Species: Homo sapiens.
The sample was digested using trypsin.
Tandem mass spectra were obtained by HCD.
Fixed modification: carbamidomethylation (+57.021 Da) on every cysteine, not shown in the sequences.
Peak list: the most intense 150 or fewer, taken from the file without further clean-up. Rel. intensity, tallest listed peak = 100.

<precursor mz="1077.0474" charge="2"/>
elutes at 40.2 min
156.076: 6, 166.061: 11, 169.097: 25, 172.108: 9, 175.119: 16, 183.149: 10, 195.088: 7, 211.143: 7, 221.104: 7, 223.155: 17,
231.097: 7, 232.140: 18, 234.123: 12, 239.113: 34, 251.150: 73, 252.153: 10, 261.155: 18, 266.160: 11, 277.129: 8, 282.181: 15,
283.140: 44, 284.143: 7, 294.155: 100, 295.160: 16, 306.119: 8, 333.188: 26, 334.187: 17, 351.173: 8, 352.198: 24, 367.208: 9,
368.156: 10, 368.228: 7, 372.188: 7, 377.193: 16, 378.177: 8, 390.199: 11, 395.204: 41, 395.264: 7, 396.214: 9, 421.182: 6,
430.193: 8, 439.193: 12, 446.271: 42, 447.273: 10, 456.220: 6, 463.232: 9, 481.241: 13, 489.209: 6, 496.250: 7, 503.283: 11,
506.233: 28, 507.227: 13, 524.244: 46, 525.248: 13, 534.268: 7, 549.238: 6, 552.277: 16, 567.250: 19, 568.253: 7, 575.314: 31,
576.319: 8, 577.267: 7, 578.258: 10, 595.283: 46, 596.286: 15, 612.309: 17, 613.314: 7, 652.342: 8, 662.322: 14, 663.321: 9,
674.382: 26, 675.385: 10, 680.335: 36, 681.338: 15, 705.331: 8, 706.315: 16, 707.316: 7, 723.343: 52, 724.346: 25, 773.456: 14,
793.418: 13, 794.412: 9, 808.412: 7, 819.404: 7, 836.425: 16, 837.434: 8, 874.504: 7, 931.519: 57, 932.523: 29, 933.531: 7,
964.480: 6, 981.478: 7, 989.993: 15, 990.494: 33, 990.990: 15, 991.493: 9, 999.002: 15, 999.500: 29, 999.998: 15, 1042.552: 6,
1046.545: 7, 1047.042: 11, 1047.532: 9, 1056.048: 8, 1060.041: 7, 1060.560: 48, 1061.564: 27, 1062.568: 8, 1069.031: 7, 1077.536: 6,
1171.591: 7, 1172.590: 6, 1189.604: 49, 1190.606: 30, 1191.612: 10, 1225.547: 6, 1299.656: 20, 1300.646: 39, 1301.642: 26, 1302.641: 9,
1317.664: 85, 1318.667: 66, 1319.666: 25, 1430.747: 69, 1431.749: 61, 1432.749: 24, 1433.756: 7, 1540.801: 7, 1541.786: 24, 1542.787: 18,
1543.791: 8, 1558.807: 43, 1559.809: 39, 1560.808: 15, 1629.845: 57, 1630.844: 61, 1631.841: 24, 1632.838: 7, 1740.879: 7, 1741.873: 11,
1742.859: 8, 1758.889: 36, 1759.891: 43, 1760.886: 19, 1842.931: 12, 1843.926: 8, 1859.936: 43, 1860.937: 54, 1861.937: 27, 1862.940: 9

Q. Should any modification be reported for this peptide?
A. Yes, namely carbamylation on the N-terminus.

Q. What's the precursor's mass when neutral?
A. Neutral mass = 2 × (m/z − 1.00728) = 2152.080 Da.

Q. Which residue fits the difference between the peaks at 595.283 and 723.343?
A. The spacing of 128.060 matches glutamine (Q), whose residue mass is 128.059.

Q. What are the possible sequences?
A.
#1 [Carbamyl]-LHTEAQIQEEGTVVELTGR - 99%

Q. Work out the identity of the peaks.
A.
| m/z | ion |
|---|---|
| 175.119 | y1 |
| 232.140 | y2 |
| 333.188 | y3 |
| 446.271 | y4 |
| 575.314 | y5 |
| 674.382 | y6 |
| 773.456 | y7 |
| 874.504 | y8 |
| 931.519 | y9 |
| 1060.560 | y10 |
| 1189.604 | y11 |
| 1317.664 | y12 |
| 1430.747 | y13 |
| 1558.807 | y14 |
| 1629.845 | y15 |
| 1758.889 | y16 |
| 1859.936 | y17 |
| 999.002 | y18^2+ |
| 294.155 | b2 |
| 395.204 | b3 |
| 524.244 | b4 |
| 595.283 | b5 |
| 723.343 | b6 |
| 836.425 | b7 |
| 964.480 | b8 |
| 989.993 | b18^2+ |
| 1042.552 | y10-18 |
| 1171.591 | y11-18 |
| 1299.656 | y12-18 |
| 1300.646 | y12-17 |
| 1540.801 | y14-18 |
| 1541.786 | y14-17 |
| 1740.879 | y16-18 |
| 1741.873 | y16-17 |
| 990.494 | y18-17^2+ |
| 377.193 | b3-18 |
| 506.233 | b4-18 |
| 577.267 | b5-18 |
| 705.331 | b6-18 |
| 706.315 | b6-17 |
| 819.404 | b7-17 |
| 981.478 | b18-17^2+ |
| 266.160 | a2 |
| 367.208 | a3 |
| 496.250 | a4 |
| 221.104 | int. HT-18 |
| 231.097 | int. TE |
| 239.113 | int. HT |
| 368.156 | int. HTE |
| 430.193 | int. TEAQ |
| 439.193 | int. HTEA |
| 295.160 | b2 isotope |
| 447.273 | y4 isotope |
| 525.248 | b4 isotope |
| 576.319 | y5 isotope |
| 596.286 | b5 isotope |
| 675.385 | y6 isotope |
| 707.316 | b6-17 isotope |
| 724.346 | b6 isotope |
| 837.434 | b7 isotope |
| 932.523 | y9 isotope |
| 933.531 | y9 2nd isotope |
| 990.990 | y18-17^2+ isotope |
| 991.493 | y18-17^2+ 2nd isotope |
| 999.500 | y18^2+ isotope |
| 999.998 | y18^2+ 2nd isotope |
| 1061.564 | y10 isotope |
| 1062.568 | y10 2nd isotope |
| 1172.590 | y11-18 isotope |
| 1190.606 | y11 isotope |
| 1191.612 | y11 2nd isotope |
| 1301.642 | y12-17 isotope |
| 1302.641 | y12-17 2nd isotope |
| 1318.667 | y12 isotope |
| 1319.666 | y12 2nd isotope |
| 1431.749 | y13 isotope |
| 1432.749 | y13 2nd isotope |
| 1433.756 | y13 3rd isotope |
| 1542.787 | y14-17 isotope |
| 1543.791 | y14-17 2nd isotope |
| 1559.809 | y14 isotope |
| 1560.808 | y14 2nd isotope |
| 1630.844 | y15 isotope |
| 1631.841 | y15 2nd isotope |
| 1632.838 | y15 3rd isotope |
| 1759.891 | y16 isotope |
| 1760.886 | y16 2nd isotope |
| 1860.937 | y17 isotope |
| 1861.937 | y17 2nd isotope |
| 1862.940 | y17 3rd isotope |

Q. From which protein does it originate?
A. Alpha-2-macroglobulin (A2M, P01023), residues 320 to 338.

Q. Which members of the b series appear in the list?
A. b2, b3, b4, b5, b6, b7, b8 and b18.